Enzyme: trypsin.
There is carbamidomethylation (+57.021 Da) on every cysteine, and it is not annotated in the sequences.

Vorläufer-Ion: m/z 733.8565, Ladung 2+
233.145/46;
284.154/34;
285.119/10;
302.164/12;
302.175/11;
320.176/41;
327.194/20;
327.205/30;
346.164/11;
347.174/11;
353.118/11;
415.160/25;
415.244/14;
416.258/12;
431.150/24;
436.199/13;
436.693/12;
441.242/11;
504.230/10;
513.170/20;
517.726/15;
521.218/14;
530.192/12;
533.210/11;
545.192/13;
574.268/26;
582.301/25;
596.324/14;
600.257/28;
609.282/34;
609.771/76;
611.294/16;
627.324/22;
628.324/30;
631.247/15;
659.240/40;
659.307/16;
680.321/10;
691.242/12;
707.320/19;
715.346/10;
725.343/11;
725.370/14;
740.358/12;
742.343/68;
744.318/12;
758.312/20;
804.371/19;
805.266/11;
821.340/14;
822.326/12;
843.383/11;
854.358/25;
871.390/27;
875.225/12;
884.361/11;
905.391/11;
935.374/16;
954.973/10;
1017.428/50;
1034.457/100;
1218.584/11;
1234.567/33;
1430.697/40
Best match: LVNNWDEYISTI (prob. 99%)
Monoisotopic mass: 1465.7089 Da | Error: -7.1 ppm | Measured neutral mass: 1465.698 Da | Cleavage: one end was not made by the enzyme
Fragment ions: y2 (233.145), y3-H2O (302.175), y3 (320.176), b3 (327.205), b4 (441.242), int DEYI (521.218), y5 (596.324), b5 (627.324), prec-NH3²⁺ (725.343), y6 (725.370), b6 (742.343), b7-NH3 (854.358), b7 (871.390), b8-NH3 (1017.428), b8 (1034.457), b10 (1234.567)